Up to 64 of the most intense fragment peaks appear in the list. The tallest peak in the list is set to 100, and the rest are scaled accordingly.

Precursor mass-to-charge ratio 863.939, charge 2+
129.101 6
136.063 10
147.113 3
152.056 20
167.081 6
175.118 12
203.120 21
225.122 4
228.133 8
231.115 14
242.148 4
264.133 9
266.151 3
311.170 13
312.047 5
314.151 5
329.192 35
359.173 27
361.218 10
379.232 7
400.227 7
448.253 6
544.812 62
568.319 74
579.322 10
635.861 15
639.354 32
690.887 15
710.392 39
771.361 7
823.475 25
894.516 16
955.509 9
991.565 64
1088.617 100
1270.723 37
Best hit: MVQLS(+79.97)PPALAAPAAPGR
Assignment confidence: 99%
Alternative assignments: none
Modified residues: phosphorylation on S5
Formula: C73H124N21O23PS
Calculated mass: 1725.8637 Da
Cleavages seen: 12 of 16
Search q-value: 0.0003
Protein: T-cell acute lymphocytic leukemia protein 1 (TAL1, P17542)
Order not fixed by the main ion series: M1-V2, L4-S5, P12-A13, P15-G16
Assignments: 175.118 (y1), 329.192 (y3), 400.227 (y4), 568.319 (y6), 639.354 (y7), 710.392 (y8), 823.475 (y9), 894.516 (y10), 991.565 (y11), 1088.617 (y12), 544.812 (y12(2+)), 231.115 (b2), 359.173 (b3), 579.322 (y13-H3PO4(2+)), 1270.723 (y14-H3PO4), 635.861 (y14-H3PO4(2+)), 203.120 (a2), 228.133 (VQ internal), 242.148 (QL internal), 266.151 (PPA internal), 311.170 (AAPA internal), 379.232 (PPAL internal)

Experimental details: Biological source: Homo sapiens. Conditions of this sample: material: cancer cell line. Proteins were digested with trypsin. The data come from Q Exactive Plus.